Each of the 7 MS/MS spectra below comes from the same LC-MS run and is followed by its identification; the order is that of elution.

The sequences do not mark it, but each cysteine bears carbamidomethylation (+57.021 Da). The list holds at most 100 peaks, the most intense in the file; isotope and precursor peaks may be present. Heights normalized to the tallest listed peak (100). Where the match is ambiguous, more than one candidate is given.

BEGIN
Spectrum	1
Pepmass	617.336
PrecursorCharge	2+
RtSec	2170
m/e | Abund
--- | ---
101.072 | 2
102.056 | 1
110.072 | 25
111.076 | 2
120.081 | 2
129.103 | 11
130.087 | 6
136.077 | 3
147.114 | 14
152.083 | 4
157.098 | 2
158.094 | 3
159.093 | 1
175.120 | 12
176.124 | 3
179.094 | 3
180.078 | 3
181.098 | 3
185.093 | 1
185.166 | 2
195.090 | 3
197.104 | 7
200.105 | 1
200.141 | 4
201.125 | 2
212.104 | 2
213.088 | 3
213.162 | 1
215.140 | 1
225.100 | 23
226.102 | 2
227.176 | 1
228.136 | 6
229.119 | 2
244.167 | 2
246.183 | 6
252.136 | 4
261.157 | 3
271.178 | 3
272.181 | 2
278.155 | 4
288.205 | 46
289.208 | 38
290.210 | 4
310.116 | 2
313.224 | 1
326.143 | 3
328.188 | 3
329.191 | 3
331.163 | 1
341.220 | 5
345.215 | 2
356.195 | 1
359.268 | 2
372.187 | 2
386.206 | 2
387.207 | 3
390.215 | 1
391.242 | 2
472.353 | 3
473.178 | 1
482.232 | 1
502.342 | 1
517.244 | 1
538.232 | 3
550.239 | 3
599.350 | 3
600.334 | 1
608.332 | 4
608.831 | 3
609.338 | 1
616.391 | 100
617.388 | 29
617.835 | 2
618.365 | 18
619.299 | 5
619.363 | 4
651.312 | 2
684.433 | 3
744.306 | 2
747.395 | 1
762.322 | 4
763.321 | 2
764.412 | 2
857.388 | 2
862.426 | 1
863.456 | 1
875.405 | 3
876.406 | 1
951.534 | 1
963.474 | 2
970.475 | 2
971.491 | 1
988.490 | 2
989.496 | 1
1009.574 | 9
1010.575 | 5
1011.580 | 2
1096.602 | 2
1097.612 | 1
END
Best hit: HSPNNPDILVK (99%)
Molecular formula: C54H88N16O17; Bond coverage: 7 of 10; Observed mass: 1232.657 Da
Labelled peaks: y1 147.11, y2 246.18, y3 359.27, y4 472.35, y6 684.43, y9 1009.57, y10 1096.60, b2 225.10, b5 550.24, b7 762.32, b8 875.41, b9 988.49, y1-H2O 129.10, y1-NH3 130.09, b7-H2O 744.31, b8-H2O 857.39, b9-H2O 970.48, a2 197.10, p-H2O^2+ 608.33, int. PNNPD 538.23, int. PNNPDI 651.31, imm(H) 110.07, imm(H) M+1 111.08, b2 M+1 226.10, p-H2O^2+ M+1 608.83, p-H2O^2+ M+2 609.34, b7 M+1 763.32, b8 M+1 876.41, b9 M+1 989.50, y9 M+1 1010.58, y9 M+2 1011.58, y10 M+1 1097.61

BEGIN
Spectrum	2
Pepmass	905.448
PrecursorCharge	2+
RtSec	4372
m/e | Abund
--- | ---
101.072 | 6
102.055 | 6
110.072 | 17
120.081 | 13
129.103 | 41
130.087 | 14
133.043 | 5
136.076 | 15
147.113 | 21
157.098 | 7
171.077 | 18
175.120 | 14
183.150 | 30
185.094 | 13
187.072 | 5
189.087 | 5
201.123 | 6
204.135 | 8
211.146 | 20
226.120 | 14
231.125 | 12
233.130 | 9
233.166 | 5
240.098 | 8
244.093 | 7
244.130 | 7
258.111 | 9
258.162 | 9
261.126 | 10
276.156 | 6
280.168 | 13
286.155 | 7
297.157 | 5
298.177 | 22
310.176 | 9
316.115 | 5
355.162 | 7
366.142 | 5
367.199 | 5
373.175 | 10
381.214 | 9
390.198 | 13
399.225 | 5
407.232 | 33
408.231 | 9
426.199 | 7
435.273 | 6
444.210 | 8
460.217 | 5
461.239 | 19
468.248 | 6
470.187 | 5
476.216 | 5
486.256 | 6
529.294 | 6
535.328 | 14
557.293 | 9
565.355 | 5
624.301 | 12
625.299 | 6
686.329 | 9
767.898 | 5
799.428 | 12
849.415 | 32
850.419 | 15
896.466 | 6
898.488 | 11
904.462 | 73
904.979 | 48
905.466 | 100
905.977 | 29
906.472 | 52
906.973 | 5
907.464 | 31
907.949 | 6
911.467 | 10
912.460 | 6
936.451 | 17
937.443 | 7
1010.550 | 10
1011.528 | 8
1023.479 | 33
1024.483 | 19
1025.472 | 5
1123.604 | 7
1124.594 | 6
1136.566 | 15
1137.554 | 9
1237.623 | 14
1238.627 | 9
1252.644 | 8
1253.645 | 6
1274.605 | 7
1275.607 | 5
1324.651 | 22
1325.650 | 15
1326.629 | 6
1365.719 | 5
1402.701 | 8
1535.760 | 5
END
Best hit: STSPLSTLSSPQYANEK (99%)
Molecular formula: C77H124N20O30; Bond coverage: 14 of 16; Observed mass: 1808.881 Da
Labelled peaks: y1 147.11, y2 276.16, y3 390.20, y4 461.24, y5 624.30, y7 849.42, y8 936.45, y9 1023.48, y10 1136.57, y11 1237.62, y12 1324.65, y14^2+ 767.90, b2 189.09, b4 373.18, b5 486.26, y1-H2O 129.10, y1-NH3 130.09, y4-NH3 444.21, y8-NH3^2+ 460.22, b2-H2O 171.08, b3-H2O 258.11, b4-H2O 355.16, b5-H2O 468.25, b14-H2O 1402.70, int. SPL-H2O 280.17, int. SPL 298.18, int. TSPL 399.23, int. SPQY 476.22, imm(Q) 101.07, imm(E) 102.06, imm(Y) 136.08, y7 M+1 850.42, y9 M+1 1024.48, y11 M+1 1238.63, y12 M+1 1325.65
Apparently also in the isolation window: KGEEIEIVGGFDKPYK (2+, m/z 904.97): y2 310.18, y3 407.23, y4 535.33, b5 557.29, b7 799.43, b8 898.49, y8 911.47

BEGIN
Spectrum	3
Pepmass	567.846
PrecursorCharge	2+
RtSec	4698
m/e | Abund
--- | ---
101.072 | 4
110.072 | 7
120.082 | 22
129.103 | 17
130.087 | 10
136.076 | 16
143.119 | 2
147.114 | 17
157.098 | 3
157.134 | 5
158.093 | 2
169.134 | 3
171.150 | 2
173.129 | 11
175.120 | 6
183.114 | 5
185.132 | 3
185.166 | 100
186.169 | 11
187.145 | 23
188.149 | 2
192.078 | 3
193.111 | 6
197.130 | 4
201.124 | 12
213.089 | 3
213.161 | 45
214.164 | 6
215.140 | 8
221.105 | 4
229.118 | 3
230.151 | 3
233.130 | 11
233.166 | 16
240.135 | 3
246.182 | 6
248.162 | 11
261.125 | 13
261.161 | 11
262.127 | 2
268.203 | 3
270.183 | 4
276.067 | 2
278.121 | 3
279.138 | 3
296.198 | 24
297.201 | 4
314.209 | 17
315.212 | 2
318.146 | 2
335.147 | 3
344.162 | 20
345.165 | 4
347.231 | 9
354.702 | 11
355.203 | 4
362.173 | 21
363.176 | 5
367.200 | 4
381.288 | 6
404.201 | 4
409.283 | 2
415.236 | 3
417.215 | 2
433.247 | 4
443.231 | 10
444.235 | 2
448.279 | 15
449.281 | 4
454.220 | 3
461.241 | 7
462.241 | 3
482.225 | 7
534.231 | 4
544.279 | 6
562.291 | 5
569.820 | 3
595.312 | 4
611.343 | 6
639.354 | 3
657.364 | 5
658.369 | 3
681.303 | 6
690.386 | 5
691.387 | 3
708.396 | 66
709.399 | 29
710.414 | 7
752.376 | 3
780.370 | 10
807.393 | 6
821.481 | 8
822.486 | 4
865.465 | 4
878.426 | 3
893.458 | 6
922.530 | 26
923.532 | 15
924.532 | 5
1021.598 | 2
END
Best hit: LVTLPYTVTK (99%)
Molecular formula: C54H91N11O15; Bond coverage: 9 of 9; Observed mass: 1133.677 Da
Labelled peaks: y1 147.11, y2 248.16, y3 347.23, y4 448.28, y5 611.34, y6 708.40, y6^2+ 354.70, y7 821.48, y8 922.53, y9 1021.60, b2 213.16, b3 314.21, y1-H2O 129.10, y1-NH3 130.09, y2-H2O 230.15, y6-H2O 690.39, b3-H2O 296.20, b4-H2O 409.28, a2 185.17, int. VT-CO 173.13, int. VT-H2O 183.11, int. TL-CO 187.15, int. TL-H2O 197.13, int. VT 201.12, int. TL 215.14, int. PY-CO 233.13, int. PY 261.13, int. PYT-H2O 344.16, int. PYT 362.17, int. PYTV 461.24, int. PYTVT 562.29, imm(Y) 136.08, a2 M+1 186.17, int. TL-CO M+1 188.15, b2 M+1 214.16, int. PY M+1 262.13, b3-H2O M+1 297.20, b3 M+1 315.21, int. PYT-H2O M+1 345.17, y6^2+ M+1 355.20, int. PYT M+1 363.18, y4 M+1 449.28, int. PYTV M+1 462.24, y6-H2O M+1 691.39, y6 M+1 709.40, y7 M+1 822.49, y8 M+1 923.53, y8 M+2 924.53

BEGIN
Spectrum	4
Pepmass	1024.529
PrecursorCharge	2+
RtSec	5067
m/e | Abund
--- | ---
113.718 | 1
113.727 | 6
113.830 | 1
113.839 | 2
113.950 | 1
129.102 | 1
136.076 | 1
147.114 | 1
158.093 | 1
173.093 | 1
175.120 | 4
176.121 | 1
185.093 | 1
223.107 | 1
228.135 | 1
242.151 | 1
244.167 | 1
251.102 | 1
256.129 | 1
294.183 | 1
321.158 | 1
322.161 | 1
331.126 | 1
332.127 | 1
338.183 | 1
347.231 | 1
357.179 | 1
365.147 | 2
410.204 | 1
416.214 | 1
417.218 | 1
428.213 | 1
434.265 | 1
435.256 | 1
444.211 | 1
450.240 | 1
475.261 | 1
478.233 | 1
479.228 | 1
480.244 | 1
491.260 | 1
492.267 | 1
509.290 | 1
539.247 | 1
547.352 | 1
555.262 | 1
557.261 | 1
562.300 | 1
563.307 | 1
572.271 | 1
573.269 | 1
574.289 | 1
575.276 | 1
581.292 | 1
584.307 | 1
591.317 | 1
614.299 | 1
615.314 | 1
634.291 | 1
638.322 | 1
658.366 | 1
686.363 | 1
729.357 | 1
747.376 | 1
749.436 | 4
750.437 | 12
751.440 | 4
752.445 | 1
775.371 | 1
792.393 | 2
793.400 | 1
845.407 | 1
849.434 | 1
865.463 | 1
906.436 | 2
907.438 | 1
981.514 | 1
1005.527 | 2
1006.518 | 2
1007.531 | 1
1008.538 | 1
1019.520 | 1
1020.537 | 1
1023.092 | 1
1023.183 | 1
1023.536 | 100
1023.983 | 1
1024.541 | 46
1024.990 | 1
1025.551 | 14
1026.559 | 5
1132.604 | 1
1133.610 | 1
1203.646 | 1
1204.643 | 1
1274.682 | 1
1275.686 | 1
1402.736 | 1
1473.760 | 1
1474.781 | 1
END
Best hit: ATTTAEAQAALINPNTGEFK (90%)
Molecular formula: C88H142N24O32; Bond coverage: 13 of 19; Observed mass: 2047.043 Da
Labelled peaks: y1 147.11, y2 294.18, y4 480.24, y5 581.29, y7 792.39, y8 906.44, y9 1019.52, y10 1132.60, y11 1203.65, y12 1274.68, y13 1402.74, y14 1473.76, b2 173.09, b6 575.28, b9 845.41, y1-H2O 129.10, y7-NH3 775.37, b3-H2O 256.13, b4-H2O 357.18, b5-H2O 428.21, b6-H2O 557.26, y7 M+1 793.40, y8 M+1 907.44, y10 M+1 1133.61, y11 M+1 1204.64, y12 M+1 1275.69

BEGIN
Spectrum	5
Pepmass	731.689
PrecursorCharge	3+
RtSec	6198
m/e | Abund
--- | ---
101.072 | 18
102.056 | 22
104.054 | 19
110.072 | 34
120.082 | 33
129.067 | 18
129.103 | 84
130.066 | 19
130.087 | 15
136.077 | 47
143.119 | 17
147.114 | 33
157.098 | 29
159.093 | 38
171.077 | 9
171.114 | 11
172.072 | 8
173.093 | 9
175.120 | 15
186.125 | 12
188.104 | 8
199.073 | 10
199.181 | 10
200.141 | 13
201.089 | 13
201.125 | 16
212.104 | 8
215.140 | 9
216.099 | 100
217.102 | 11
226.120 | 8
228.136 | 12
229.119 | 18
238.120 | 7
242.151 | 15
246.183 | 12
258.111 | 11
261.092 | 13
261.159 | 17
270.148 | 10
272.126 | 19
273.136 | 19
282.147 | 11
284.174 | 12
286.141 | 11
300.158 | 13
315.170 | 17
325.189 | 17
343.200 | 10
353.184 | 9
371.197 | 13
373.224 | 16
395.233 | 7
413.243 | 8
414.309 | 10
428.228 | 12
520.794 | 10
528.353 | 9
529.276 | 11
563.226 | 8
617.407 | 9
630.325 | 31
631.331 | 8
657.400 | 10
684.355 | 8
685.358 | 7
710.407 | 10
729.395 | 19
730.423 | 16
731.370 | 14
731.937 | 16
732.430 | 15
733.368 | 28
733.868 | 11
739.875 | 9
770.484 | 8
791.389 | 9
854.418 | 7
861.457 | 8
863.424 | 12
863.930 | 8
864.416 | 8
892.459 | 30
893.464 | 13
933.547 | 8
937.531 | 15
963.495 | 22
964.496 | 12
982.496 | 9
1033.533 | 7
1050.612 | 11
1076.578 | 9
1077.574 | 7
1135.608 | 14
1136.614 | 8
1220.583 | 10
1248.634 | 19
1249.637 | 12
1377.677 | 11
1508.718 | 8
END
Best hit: TNVEAGIMEGDLAYVTTGSHK (99%)
Molecular formula: C93H149N25O34S; Bond coverage: 14 of 20; Observed mass: 2192.045 Da
Labelled peaks: y1 147.11, y2 284.17, y4 428.23, y5 529.28, y6 630.33, y7 729.40, y8 892.46, y9 963.50, y10 1076.58, y12 1248.63, y13 1377.68, y14 1508.72, b2 216.10, b3 315.17, y1-H2O 129.10, y1-NH3 130.09, b2-NH3 199.07, a2 188.10, int. AGI 242.15, int. EAG 258.11, int. VEA-H2O 282.15, int. GDL 286.14, int. VEA 300.16, int. EAGI 371.20, imm(E) 102.06, imm(M) 104.05, imm(H) 110.07, imm(Y) 136.08, b2 M+1 217.10, y6 M+1 631.33, y8 M+1 893.46, y9 M+1 964.50, y10 M+1 1077.57, y12 M+1 1249.64

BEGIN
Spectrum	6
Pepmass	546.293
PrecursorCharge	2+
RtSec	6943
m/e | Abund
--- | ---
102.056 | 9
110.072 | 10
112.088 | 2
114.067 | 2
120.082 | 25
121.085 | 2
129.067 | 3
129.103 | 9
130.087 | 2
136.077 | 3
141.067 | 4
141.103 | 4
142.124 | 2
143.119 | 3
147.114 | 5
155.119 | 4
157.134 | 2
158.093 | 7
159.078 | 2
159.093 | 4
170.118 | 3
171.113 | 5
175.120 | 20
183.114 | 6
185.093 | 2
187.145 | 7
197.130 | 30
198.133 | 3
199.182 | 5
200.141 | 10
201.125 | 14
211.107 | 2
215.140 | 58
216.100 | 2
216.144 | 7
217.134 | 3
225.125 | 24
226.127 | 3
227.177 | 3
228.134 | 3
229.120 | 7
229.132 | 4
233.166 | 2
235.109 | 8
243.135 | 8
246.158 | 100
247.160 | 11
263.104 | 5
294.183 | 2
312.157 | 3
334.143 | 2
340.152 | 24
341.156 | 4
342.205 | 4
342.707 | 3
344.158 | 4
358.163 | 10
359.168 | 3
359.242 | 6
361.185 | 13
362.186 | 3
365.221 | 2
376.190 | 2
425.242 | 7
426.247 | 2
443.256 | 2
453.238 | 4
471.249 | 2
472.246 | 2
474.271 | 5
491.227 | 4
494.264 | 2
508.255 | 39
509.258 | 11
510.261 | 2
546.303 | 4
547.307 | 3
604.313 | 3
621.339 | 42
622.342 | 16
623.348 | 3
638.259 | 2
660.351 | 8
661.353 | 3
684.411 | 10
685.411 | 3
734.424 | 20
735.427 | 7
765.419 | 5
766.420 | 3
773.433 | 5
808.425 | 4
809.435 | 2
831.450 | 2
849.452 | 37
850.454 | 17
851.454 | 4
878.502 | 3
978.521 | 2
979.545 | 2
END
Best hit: ELDLLFDAR (99%)
Molecular formula: C49H78N12O16; Bond coverage: 7 of 8; Observed mass: 1090.571 Da
Labelled peaks: y1 175.12, y2 246.16, y3 361.19, y4 508.26, y5 621.34, y6 734.42, y7 849.45, b2 243.14, b3 358.16, b4 471.25, y1-NH3 158.09, y2-NH3 229.13, y3-NH3 344.16, y4-NH3 491.23, y5-NH3 604.31, b2-H2O 225.13, b3-H2O 340.15, b4-H2O 453.24, a1 102.06, a2 215.14, a4 443.26, int. LL-CO 199.18, int. LD-CO 201.13, int. LL 227.18, int. LD 229.12, int. FD-CO 235.11, int. FD 263.10, int. FDA 334.14, int. LDL 342.21, int. LFD 376.19, imm(R-NH3) 112.09, imm(F) 120.08, imm(F) M+1 121.09, a2 M+1 216.14, b2-H2O M+1 226.13, y2 M+1 247.16, b3-H2O M+1 341.16, b3 M+1 359.17, y3 M+1 362.19, y4 M+1 509.26, y4 M+2 510.26, y5 M+1 622.34, y5 M+2 623.35, y6 M+1 735.43, y7 M+1 850.45, y7 M+2 851.45

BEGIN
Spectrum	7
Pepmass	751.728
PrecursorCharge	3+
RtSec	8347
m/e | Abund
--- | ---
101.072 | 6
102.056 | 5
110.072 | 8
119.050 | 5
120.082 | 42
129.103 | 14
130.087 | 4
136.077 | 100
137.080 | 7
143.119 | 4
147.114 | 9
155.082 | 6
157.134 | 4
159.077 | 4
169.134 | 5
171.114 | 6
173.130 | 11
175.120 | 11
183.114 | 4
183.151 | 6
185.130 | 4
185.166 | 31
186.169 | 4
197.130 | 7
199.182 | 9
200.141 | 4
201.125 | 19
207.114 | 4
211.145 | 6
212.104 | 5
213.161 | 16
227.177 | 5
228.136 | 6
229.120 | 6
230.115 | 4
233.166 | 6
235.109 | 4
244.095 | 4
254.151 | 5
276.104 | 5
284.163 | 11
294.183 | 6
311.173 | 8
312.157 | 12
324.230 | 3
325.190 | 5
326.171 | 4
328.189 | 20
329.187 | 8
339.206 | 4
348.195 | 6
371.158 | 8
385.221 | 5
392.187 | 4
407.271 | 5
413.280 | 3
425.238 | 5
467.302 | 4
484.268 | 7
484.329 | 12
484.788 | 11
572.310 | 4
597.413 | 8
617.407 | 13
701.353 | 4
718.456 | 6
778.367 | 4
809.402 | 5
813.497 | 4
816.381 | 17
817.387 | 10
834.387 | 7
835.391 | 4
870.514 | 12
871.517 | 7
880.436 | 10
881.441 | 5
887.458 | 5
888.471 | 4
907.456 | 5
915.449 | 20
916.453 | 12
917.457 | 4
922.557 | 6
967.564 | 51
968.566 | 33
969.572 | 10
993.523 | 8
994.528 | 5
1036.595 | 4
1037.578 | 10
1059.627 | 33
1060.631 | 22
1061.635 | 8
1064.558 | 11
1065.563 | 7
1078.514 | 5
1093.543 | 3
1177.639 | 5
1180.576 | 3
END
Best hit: LVDIYASADQLAIANYFTHK (90%)
Molecular formula: C104H157N25O31; Bond coverage: 9 of 19; Observed mass: 2252.162 Da
Labelled peaks: y1 147.11, y3 385.22, y6 809.40, y7 880.44, y8 993.52, y9 1064.56, y10 1177.64, b2 213.16, b3 328.19, y1-H2O 129.10, y1-NH3 130.09, a2 185.17, int. ASA-H2O 212.10, int. ASA 230.12, int. IYA 348.20, int. DIY 392.19, imm(Q) 101.07, imm(H) 110.07, imm(F) 120.08, imm(Y) 136.08, imm(Y) M+1 137.08, a2 M+1 186.17, y7 M+1 881.44, y8 M+1 994.53, y9 M+1 1065.56

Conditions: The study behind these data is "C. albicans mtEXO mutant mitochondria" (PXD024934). This sample is of Candida albicans origin. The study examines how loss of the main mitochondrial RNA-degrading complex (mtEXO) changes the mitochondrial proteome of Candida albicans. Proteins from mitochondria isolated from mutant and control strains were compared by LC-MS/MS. Recorded for this sample: material: isolated mitochondria; extract: FASP trypsin digest. Proteins were cut into peptides with trypsin. The fragmentation method was HCD, and the measurements were made on LTQ Orbitrap Elite.